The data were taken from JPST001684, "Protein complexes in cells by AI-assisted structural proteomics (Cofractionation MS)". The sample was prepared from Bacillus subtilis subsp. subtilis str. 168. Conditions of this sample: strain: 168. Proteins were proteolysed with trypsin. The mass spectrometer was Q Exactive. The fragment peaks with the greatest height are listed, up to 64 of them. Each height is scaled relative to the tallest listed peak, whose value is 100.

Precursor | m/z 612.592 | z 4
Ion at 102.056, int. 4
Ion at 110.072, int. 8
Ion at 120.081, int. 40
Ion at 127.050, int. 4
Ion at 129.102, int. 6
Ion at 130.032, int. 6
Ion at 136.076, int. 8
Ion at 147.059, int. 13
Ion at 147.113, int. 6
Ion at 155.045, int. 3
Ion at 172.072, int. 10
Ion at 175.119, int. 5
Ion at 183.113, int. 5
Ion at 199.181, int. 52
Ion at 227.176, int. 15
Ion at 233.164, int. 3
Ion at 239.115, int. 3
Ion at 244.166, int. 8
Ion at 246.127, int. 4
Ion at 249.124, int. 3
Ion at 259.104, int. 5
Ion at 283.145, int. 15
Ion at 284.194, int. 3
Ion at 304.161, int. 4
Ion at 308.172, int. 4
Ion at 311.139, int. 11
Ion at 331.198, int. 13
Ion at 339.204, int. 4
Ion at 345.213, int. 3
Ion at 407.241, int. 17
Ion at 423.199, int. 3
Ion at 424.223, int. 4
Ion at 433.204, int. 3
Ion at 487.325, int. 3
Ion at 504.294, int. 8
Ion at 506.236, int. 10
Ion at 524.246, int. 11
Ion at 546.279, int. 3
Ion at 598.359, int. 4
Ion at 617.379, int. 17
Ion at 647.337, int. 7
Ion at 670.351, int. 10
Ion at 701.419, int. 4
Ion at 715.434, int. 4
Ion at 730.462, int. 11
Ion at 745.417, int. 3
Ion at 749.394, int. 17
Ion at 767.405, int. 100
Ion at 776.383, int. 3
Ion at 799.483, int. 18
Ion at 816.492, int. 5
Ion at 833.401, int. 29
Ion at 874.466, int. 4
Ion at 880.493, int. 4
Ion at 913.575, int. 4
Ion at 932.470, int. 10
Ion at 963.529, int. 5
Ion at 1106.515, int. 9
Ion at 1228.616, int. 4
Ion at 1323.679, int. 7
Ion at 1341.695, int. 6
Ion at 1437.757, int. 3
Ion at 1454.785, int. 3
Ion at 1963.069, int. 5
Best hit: LLGNSPLQVHFTFLIPSTHTPK, probable
Mods: none
Elemental formula: C115H179N29O30
Calculated mass: 2446.3373 Da
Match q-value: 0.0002
Species: Bacillus subtilis
Neutral mass: 2446.339 Da
Order not shown by the fragments: N4-S5, P6-F13, S17-H19
Marked peaks:
  110.072 H immonium
  120.081 F immonium
  129.102 y1-H2O
  147.113 y1
  172.072 internal-GN
  199.181 a2
  227.176 b2
  239.115 internal-TH
  244.166 y2
  249.124 internal-FT
  259.104 internal-GNS
  284.194 b3
  339.204 internal-PLQ
  345.213 y3
  423.199 internal-PSTH
  524.246 internal-PSTHT
  670.351 y6
  749.394 y7-H2O
  767.405 y7
  880.493 y8
  1437.757 b13-NH3
  1454.785 b13
  1963.069 y17